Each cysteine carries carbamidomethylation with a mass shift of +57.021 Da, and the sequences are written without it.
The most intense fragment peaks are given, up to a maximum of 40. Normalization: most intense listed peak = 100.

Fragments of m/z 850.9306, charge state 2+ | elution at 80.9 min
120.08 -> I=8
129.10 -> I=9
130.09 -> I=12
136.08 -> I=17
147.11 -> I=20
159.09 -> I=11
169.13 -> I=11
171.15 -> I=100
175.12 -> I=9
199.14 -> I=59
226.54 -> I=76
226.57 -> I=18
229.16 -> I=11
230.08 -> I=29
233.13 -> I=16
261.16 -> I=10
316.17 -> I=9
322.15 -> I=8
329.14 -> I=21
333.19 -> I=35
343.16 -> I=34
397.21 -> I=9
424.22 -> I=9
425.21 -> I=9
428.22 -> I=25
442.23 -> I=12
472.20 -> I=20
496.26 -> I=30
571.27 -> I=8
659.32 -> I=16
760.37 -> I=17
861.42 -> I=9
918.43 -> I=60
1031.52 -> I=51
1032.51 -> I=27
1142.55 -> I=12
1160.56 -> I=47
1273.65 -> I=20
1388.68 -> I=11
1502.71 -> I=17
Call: VVNDLELGTTYYWK, confident, 99%
Modified residues: none
Molecular formula: C80H117N17O24
Calculated monoisotopic mass: 1699.8457 Da
Precursor error: +0.5 ppm
Matched intensity: 75%
Cleavages seen: 12 of 13
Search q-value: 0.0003
Measured neutral mass: 1699.847 Da
Peptide ends: one end was not made by the enzyme
Order not shown by the fragments: none
Identified fragments:
129.10  y1-H2O
130.09  y1-NH3
136.08  imm. Y
147.11  y1
159.09  imm. W
171.15  a2
199.14  b2
230.08  internal-ND
316.17  y2-NH3
329.14  internal-VND
333.19  y2
343.16  internal-NDL
428.22  b4
442.23  internal-VNDL
472.20  internal-NDLE
496.26  y3
659.32  y4
760.37  y5
861.42  y6
918.43  y7
1031.52  y8
1142.55  y9-H2O
1160.56  y9
1273.65  y10
1388.68  y11
1502.71  y12

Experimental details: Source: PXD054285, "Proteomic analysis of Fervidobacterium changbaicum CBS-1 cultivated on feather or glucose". Source organism: Fervidobacterium changbaicum. Conditions of this sample: strain: CBS-1; genome: CP026721. The proteins were cleaved with trypsin. Mass spectrometer: Orbitrap Exploris 480.